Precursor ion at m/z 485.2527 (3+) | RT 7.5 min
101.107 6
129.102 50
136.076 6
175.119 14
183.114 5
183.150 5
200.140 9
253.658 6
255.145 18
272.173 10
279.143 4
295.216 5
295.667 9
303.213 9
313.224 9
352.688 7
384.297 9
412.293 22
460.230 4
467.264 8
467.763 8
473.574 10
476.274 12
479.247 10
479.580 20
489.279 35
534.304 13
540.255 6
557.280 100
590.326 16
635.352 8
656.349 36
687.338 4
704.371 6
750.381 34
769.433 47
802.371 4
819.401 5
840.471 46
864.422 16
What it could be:
1) LRTYTDNTGEKR (prob. 99%)
Calculated monoisotopic mass: 1452.7321 Da | Precursor mass error: +2.9 ppm | Bond coverage: 7 of 11 | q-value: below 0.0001 | Taxon: Methanococcus maripaludis | Neutral mass: 1452.736 Da | Stretches of unproven order: L1-Y4, G9-E10
Annotation:
101.107 6 Imm-K
129.102 50 n/a
136.076 6 Imm-Y
175.119 14 y1
183.114 5 n/a
183.150 5 n/a
200.140 9 n/a
253.658 6 n/a
255.145 18 n/a
272.173 10 n/a
279.143 4 n/a
295.216 5 n/a
295.667 9 y5^2
303.213 9 y2
313.224 9 n/a
352.688 7 y6^2
384.297 9 n/a
412.293 22 n/a
460.230 4 n/a
467.264 8 n/a
467.763 8 n/a
473.574 10 n/a
476.274 12 n/a
479.247 10 precursor-18^3
479.580 20 precursor-17^3
489.279 35 y4
534.304 13 b4
540.255 6 n/a
557.280 100 n/a
590.326 16 y5
635.352 8 b5
656.349 36 n/a
687.338 4 y6-17
704.371 6 y6
750.381 34 b6
769.433 47 n/a
802.371 4 y7-17
819.401 5 y7
840.471 46 n/a
864.422 16 b7
Likely co-fragmented peptide: KAIVPNNGR, 2+, precursor 484.79. Ions: b2 200.140, b3 313.224, b4 412.293, y4 460.230, y5 557.280, y6 656.349, y7 769.433, y8 840.471

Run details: The study covers Nitratidesulfovibrio vulgaris str. Hildenborough and Methanococcus maripaludis S2. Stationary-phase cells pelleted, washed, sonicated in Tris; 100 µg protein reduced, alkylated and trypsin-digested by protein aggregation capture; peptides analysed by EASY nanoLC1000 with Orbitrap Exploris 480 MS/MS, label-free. Proteolytic enzyme: trypsin. For these measurements the instrument was Orbitrap Exploris 480 and fragmentation was done by HCD.